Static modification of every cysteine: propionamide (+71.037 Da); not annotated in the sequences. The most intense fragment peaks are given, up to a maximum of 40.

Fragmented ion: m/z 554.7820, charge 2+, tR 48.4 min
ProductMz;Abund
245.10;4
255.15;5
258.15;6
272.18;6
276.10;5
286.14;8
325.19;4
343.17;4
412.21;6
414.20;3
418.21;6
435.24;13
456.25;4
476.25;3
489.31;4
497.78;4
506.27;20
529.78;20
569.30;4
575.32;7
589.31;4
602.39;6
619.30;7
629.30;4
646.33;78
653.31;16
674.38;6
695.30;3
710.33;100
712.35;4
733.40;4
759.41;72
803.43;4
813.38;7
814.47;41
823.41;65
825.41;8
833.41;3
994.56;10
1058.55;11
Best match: DGILGM[Oxidation]AYPR
Probability correct: 99%
Modifications: oxidation on M6
Molecular formula: C48H77N13O15S
Backbone bonds with an ion: 6 of 9
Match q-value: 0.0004
Protein: Cathepsin D (CTSD, P07339)
Protein's organism: Homo sapiens
Observed mass: 1107.549 Da
Order not fixed by the main ion series: D1-I3, P9-R10
Fragment assignments: 255.15 -> y2-NH3 | 258.15 -> a3 | 272.18 -> y2 | 276.10 -> internal GM[Oxidation]A | 286.14 -> b3 | 412.21 -> y7++ | 418.21 -> y3-NH3 | 435.24 -> y3 | 456.25 -> b5 | 506.27 -> y4 | 589.31 -> y5-CH4SO | 646.33 -> y6-CH4SO | 653.31 -> y5 | 710.33 -> y6 | 759.41 -> y7-CH4SO | 823.41 -> y7

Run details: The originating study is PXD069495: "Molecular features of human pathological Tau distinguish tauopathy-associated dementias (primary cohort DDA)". Sampled organism(s): Homo sapiens. Recorded for this sample: material: cerebral cortex; clinical group: Alzheimer disease; extract: sarkosyl-insoluble fraction. The digestion used trypsin. Measurements were performed with timsTOF Pro as the instrument.